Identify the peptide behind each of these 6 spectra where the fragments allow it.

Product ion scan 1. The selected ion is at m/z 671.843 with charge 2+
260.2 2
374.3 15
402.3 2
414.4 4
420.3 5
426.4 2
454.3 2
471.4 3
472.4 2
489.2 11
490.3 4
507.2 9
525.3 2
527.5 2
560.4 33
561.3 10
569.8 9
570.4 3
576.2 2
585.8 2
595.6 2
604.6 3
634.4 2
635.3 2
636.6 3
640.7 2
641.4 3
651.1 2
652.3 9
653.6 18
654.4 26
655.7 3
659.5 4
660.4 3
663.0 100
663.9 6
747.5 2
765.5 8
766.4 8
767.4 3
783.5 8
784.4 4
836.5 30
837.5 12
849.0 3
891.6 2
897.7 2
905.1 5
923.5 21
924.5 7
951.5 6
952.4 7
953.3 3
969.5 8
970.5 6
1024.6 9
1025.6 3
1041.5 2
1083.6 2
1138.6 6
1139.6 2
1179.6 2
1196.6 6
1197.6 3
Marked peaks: 260.2 y2; 374.3 y3; 560.4 y4; 836.5 y6; 923.5 y7; 1024.6 y8; 1138.6 y9; 569.8 y9(2+); 420.3 b4; 507.2 b5; 783.5 b7; 969.5 b8; 1083.6 b9; 1196.6 b10; 402.3 b4-H2O; 489.2 b5-H2O; 652.3 b6-H2O; 765.5 b7-H2O; 951.5 b8-H2O; 952.4 b8-NH3; 1179.6 b10-NH3; 663.0 parent-H2O(2+); 561.3 y4 isotope; 784.4 b7 isotope; 837.5 y6 isotope; 924.5 y7 isotope; 953.3 b8-NH3 isotope; 970.5 b8 isotope; 1025.6 y8 isotope; 1139.6 y9 isotope; 1197.6 b10 isotope
Match: GFNTSYLWNIK
Confidence: very strong, 99%

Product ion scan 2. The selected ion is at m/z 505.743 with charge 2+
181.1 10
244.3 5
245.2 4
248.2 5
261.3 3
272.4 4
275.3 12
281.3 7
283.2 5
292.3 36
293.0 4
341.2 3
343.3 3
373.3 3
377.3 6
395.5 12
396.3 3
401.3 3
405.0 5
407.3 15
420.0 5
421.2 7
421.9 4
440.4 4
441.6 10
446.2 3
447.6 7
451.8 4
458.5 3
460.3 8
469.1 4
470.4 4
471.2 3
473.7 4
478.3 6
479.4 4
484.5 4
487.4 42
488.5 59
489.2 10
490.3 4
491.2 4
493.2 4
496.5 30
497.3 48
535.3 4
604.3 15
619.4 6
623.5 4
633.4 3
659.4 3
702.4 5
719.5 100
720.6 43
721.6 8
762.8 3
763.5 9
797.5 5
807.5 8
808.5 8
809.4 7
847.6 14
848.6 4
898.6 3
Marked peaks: 248.2 y2; 377.3 y3; 719.5 y6; 847.6 y7; 292.3 b2; 407.3 b3; 763.5 b6; 702.4 y6-NH3; 275.3 b2-NH3; 720.6 y6 isotope; 848.6 y7 isotope
Match: YQDLNETK
Confidence: very strong, 99%

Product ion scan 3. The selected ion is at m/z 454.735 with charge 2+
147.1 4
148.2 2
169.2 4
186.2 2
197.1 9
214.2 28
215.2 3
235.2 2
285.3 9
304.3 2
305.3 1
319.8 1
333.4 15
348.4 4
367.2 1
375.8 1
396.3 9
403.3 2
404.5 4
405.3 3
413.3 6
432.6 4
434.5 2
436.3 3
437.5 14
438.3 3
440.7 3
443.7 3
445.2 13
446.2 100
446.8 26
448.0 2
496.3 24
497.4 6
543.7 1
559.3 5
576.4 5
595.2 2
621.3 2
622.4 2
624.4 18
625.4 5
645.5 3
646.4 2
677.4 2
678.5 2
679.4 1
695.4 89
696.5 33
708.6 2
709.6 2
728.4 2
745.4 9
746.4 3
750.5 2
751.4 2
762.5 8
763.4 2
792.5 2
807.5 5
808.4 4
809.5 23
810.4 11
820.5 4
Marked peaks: 147.1 y1; 333.4 y2; 496.3 y3; 624.4 y4; 695.4 y5; 348.4 y5(2+); 809.5 y6; 214.2 b2; 285.3 b3; 413.3 b4; 576.4 b5; 762.5 b6; 792.5 y6-NH3; 197.1 b2-NH3; 396.3 b4-NH3; 559.3 b5-NH3; 745.4 b6-NH3; 446.2 parent-H2O(2+); 497.4 y3 isotope; 625.4 y4 isotope; 696.5 y5 isotope; 746.4 b6-NH3 isotope; 763.4 b6 isotope; 810.4 y6 isotope
Match: VNAQYWK
Confidence: very strong, 99%

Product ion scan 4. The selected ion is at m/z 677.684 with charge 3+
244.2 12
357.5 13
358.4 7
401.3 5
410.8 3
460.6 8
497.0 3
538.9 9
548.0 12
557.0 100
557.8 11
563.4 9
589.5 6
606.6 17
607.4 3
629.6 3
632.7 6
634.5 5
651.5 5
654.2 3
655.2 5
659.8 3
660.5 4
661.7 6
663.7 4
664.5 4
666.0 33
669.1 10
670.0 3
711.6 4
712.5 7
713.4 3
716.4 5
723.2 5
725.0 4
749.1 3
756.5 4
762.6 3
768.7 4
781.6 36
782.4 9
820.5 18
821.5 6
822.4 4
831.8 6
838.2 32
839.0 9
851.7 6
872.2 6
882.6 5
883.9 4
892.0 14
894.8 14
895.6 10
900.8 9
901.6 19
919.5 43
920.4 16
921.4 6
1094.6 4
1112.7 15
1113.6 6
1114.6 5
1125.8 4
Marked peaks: 244.2 y2; 357.5 y3; 712.5 y6; 900.8 y8; 1112.7 y10; 557.0 y10(2+); 606.6 y11(2+); 851.7 y15(2+); 820.5 b7; 919.5 b8; 660.5 b12(2+); 725.0 b13(2+); 781.6 b14(2+); 838.2 b15(2+); 894.8 b16(2+); 882.6 y8-H2O; 548.0 y10-H2O(2+); 892.0 y16-H2O(2+); 713.4 y6 isotope; 821.5 b7 isotope; 920.4 b8 isotope
Match: VMVEDVM[Oxidation]VPDSTEILLPK
Confidence: moderate, 70%
Other candidates: VM[Oxidation]VEDVMVPDSTEILLPK - very weak, 20%

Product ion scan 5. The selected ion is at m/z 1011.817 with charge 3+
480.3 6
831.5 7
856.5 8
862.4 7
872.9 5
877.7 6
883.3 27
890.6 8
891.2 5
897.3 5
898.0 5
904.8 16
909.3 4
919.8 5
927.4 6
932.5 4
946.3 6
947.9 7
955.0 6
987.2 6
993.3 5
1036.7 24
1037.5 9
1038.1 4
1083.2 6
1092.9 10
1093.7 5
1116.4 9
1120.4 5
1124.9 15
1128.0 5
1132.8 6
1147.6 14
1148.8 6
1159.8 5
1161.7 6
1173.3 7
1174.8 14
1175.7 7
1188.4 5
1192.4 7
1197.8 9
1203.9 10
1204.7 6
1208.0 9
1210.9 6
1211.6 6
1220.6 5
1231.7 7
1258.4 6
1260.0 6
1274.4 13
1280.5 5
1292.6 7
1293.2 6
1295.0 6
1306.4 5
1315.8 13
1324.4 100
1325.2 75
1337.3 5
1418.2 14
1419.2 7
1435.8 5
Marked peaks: 480.3 y4; 1211.6 y10; 904.8 y16(2+); 955.0 y17(2+); 1036.7 y18(2+); 1092.9 y19(2+); 1174.8 y20(2+); 883.3 y23(3+); 1418.2 y25(2+); 1037.5 b19(2+); 1324.4 y23(2+) or y11
Match: VVGMPTTYIYTPDGTLINHYMGEVSM[Oxidation]K
Confidence: weak, 45%
Other candidates: VVGMPTTYIYTPDGTLINHYM[Oxidation]GEVSMK - weak, 45%

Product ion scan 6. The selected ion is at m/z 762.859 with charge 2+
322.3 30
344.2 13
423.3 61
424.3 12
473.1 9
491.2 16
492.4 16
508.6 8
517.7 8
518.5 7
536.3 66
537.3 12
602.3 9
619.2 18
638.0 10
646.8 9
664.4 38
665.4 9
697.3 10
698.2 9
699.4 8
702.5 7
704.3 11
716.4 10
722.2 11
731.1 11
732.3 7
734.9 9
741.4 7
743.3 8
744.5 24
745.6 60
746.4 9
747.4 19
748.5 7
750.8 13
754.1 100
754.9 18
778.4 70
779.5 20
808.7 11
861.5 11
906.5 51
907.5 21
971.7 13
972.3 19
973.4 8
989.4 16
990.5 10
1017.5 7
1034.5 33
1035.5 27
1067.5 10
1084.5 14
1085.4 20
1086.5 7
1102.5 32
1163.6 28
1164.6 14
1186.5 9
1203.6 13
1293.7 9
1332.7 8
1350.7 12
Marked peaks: 322.3 y2; 423.3 y3; 536.3 y4; 664.4 y5; 778.4 y6; 906.5 y7; 1034.5 y8; 517.7 y8(2+); 1163.6 y9; 646.8 y10(2+); 697.3 y11(2+); 491.2 b4; 619.2 b5; 747.4 b6; 861.5 b7; 989.4 b8; 1102.5 b9; 1203.6 b10; 1350.7 b11; 1017.5 y8-NH3; 344.2 b3-H2O; 602.3 b5-NH3; 972.3 b8-NH3; 1084.5 b9-H2O; 1085.4 b9-NH3; 1186.5 b10-NH3; 1332.7 b11-H2O; 754.1 parent-H2O(2+); 424.3 y3 isotope; 537.3 y4 isotope; 665.4 y5 isotope; 748.5 b6 isotope; 779.5 y6 isotope; 907.5 y7 isotope; 973.4 b8-NH3 isotope; 990.5 b8 isotope; 1035.5 y8 isotope; 1086.5 b9-NH3 isotope; 1164.6 y9 isotope
Match: MTEEQQNQLTFR
Confidence: very strong, 99%

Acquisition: The study covers Bathymodiolus thermophilus and Bathymodiolus azoricus. Protease for the digest: trypsin. Expect fragment mass errors of up to 0.5 m/z.